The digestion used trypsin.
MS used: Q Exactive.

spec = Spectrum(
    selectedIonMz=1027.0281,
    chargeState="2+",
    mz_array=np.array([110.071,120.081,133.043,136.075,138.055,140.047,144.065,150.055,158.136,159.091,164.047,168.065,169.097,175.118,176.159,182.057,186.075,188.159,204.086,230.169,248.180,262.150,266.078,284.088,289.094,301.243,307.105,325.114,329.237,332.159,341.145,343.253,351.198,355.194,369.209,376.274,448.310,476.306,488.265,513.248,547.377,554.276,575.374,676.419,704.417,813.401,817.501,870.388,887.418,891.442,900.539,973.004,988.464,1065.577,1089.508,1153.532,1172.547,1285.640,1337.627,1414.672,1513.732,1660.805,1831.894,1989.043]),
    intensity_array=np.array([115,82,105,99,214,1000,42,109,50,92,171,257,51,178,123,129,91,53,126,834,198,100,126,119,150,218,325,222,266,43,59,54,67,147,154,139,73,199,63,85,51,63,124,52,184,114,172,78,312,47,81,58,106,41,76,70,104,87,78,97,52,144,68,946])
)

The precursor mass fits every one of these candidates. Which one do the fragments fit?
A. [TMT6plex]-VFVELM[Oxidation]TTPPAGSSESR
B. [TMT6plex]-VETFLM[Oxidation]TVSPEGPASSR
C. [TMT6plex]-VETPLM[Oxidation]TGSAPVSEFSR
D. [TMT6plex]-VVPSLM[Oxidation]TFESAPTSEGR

A = [TMT6plex]-VFVELM[Oxidation]TTPPAGSSESR. b and y ions matched: 11 for A, 4 for B, 3 for C and 2 for D.

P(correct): 99%
Peak assignments:
- Imm-F, 120.08
- y1, 175.12
- intact tag, 230.17
- y2, 262.15
- a1, 301.24
- b1, 329.24
- a2, 448.31
- b2, 476.31
- a3, 547.38
- b3, 575.37
- a4, 676.42
- b4, 704.42
- b5, 817.50
- y9-NH3, 870.39
- y9, 887.42
- b6-CH4SO, 900.54
- y10, 988.46
- b7, 1065.58
- y11, 1089.51
- y12-CH4SO, 1172.55
- y13-CH4SO, 1285.64
- y14-CH4SO, 1414.67
- y16-CH4SO, 1660.81